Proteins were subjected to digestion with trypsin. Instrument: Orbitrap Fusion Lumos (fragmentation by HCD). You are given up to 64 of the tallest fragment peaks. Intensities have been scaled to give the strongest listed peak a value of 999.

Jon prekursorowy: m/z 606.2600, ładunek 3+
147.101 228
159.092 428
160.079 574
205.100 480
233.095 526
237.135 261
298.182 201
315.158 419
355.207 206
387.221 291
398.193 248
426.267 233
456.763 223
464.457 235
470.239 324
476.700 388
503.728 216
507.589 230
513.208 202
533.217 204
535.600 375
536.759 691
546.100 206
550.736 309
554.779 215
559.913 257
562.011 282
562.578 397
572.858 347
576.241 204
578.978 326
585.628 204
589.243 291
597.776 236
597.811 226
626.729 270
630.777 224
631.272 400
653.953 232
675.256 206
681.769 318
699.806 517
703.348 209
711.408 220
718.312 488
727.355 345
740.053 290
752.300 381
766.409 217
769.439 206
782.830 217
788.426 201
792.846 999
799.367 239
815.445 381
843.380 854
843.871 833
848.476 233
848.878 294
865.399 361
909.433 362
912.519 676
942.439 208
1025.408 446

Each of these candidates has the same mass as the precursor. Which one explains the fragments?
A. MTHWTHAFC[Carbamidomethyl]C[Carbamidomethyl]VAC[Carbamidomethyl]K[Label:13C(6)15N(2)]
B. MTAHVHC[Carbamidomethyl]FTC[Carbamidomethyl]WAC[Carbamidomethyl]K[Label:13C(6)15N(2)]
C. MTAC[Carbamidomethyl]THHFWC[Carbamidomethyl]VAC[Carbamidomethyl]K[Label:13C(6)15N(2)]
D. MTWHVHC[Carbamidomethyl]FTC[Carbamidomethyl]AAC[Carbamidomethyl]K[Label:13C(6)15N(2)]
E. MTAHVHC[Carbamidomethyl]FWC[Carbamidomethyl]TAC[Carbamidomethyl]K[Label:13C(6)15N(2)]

Answer: D

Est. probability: 0.99
Assigned peaks: imm(W) (159.09), a2 (205.10), b2 (233.10), y2 (315.16), b7^2 (476.70), y8^2 (513.21), y13^3 (562.58), y10^2 (631.27), y11^2 (699.81), y6 (718.31), y12^2 (792.85), y8 (1025.41)